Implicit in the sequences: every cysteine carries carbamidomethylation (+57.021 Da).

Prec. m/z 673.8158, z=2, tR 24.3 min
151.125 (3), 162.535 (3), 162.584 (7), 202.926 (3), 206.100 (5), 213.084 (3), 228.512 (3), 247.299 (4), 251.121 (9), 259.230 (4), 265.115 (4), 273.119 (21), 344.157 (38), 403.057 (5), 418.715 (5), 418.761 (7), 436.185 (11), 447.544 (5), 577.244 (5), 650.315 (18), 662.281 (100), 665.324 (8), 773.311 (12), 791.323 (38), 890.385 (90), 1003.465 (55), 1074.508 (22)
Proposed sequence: GSQAIVEPECEK [secure, 99%]
Error: -1.0 ppm
Explained intensity: 79%
Cleavages seen: 6 of 11
Order taken from the database: G1-Q3, P8-E9, C10-K12
Fragment matches: b3 273.119, b4 344.157, y3 436.185, y5 662.281, y6-H2O 773.311, y6 791.323, y7 890.385, y8 1003.465, y9 1074.508

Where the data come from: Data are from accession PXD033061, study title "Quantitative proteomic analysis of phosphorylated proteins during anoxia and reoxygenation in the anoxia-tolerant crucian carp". Sample source (organism): Carassius carassius. Conditions of this sample: material: brain; extract: phosphopeptides (TiO2 enrichment). Digestion of the proteins employed trypsin. Instrument: Q Exactive.